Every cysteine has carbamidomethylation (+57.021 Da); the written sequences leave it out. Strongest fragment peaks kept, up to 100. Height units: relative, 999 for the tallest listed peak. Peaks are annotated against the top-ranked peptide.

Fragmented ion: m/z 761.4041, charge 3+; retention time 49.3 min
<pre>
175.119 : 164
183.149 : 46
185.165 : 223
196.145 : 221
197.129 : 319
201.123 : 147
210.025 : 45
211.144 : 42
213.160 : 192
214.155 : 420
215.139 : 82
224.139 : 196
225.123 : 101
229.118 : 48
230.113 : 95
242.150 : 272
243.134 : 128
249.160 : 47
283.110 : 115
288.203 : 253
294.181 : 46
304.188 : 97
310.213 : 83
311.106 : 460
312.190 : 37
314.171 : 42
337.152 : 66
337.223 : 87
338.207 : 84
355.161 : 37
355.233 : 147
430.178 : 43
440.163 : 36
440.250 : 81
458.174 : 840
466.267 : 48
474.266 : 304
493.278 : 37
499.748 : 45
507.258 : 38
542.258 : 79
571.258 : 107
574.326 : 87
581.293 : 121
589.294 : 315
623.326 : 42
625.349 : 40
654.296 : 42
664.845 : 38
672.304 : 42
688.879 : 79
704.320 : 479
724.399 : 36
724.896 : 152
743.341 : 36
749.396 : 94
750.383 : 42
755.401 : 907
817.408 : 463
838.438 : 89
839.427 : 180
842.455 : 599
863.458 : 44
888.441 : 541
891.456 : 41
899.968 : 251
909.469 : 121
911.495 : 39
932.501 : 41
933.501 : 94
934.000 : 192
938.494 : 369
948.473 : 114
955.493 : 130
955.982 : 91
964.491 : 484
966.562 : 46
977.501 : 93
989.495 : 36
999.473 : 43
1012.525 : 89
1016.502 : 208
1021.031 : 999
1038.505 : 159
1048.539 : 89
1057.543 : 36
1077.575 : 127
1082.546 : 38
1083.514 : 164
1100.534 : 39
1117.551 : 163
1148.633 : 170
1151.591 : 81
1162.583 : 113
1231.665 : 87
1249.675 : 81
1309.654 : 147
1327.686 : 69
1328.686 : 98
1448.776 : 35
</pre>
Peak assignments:
ion	m/z
y18 2+	1021.031
prec-H2O 3+	755.401
y15 2+	842.455
y8	888.441
y17 2+	964.491
y6	704.320
y7	817.408
a2	214.155
b8-NH3	938.494
internal VP	197.129
y5	589.294
y4	474.266
b2	242.150
y2	288.203
y16 2+	899.968
y9	1016.502
b2-H2O	224.139
b7-NH3	839.427
b10-NH3	1148.633
y1	175.119
y10	1117.551
b13-NH3 2+	724.896
internal LD-CO	201.123
b3	355.233
y17-H2O 2+	955.493
internal LE	243.134
y19 2+	1077.575
b5-H2O	581.293
b2-NH3	225.123
y12 13C	1328.686
internal TQ	230.113
y17-NH3 2+	955.982
y18-NH3 2+	1012.525
b7-H2O	838.438
b3-H2O	337.223
b10-H2O 2+	574.326
b3-NH3	338.207
internal VPL	310.213
internal LT	215.139
internal PLTQ	440.250
b11-NH3	1249.675
b12-H2O 2+	688.879
y12	1327.686
b4-H2O	466.267
internal LD	229.118
internal PL-CO	183.149
internal PLT-H2O	294.181
y9-H2O 2+	499.748
y9-NH3	999.473
internal PL	211.144
y16-NH3 2+	891.456
b11-NH3 2+	625.349
y10-NH3	1100.534
internal PLT	312.190
b18-NH3 2+	989.495
b13-H2O 2+	724.399
b13-NH3	1448.776
Candidate peptides:
1) QLLEDTRVPLTQALDDGEIR - 99%
Modifications: none
Elemental formula: C97H164N28O35
Theoretical neutral mass: 2281.1914 Da
Precursor error: -0.4 ppm
Matched intensity: 70%
Bond coverage: 15 of 19
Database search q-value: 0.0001
Protein: Chaperone protein dnaK1 (dnaK1, Q55154)
Protein positions: 305-324
Protein's organism: Synechocystis sp.
Further peaks fit a co-eluting peptide: LVFNANLQEFAQK, 2+, precursor 761.41. Ions: b2 213.160, y4 493.278, y6 750.383, y7 863.458, y8 977.501, y9 1048.539, y10 1162.583, y11 1309.654

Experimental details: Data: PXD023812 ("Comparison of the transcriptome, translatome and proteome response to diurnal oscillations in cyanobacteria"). Taxon: Synechocystis sp. PCC 6803 substr. GT-I. Recorded for this sample: strain: PCC 6803 substrain GT-I; material: cells; medium: BG-11; setting: turbidostat photobioreactor, artificial day-night light regime, 7% CO2. The enzyme used for digestion was trypsin. For these measurements the instrument was Q Exactive HF and fragmentation was done by HCD.